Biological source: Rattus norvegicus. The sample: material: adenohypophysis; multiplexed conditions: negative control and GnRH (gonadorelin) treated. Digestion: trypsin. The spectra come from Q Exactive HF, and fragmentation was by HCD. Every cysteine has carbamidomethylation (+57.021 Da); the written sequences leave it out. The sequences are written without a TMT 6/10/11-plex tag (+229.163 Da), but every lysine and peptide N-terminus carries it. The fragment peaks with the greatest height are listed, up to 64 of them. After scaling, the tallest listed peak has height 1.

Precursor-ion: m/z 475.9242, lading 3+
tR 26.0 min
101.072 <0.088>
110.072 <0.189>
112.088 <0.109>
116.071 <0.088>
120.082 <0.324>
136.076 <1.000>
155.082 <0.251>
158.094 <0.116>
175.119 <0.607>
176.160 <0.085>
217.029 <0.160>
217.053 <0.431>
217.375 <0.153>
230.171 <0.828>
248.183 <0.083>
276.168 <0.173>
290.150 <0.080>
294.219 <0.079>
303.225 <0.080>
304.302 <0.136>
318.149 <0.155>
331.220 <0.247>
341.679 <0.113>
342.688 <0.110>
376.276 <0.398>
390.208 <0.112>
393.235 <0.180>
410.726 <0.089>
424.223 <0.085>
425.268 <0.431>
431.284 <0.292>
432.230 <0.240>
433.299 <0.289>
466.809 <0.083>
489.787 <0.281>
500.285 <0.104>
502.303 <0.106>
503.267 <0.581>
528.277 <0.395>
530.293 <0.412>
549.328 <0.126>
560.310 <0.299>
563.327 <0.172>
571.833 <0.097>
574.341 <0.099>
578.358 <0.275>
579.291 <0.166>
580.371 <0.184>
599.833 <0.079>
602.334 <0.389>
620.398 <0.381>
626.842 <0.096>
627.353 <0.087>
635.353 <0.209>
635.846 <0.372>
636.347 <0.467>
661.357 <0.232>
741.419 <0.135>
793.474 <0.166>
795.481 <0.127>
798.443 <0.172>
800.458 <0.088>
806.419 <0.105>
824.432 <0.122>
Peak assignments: 175.119 [y1 +R] | 276.168 [y2 +T] | 390.208 [y3 +N] | 560.310 [y5 +GL] | 661.357 [y6 +T] | 824.432 [y7 +Y] | 432.230 [b2 +SD] | 503.267 [b3 +A] | 602.334 [b4 +V] | 158.094 [y1-NH3] | 806.419 [y7-H2O] | 574.341 [a4] | 112.088 [imm. R-NH3] | 136.076 [imm. Y] | 230.171 [cleaved tag]
Possible sequences:
1. SDAVYTGLNTR (0.99)
PTMs: only the fixed ones
Chemical formula: C58[13C]4H101N16[15N]O21
Share of listed intensity explained: 35%
Bond coverage: 8 of 10
Protein: High affinity immunoglobulin epsilon receptor subunit gamma (Fcer1g, P20411)
Position in protein: 61-71
Species: Rattus norvegicus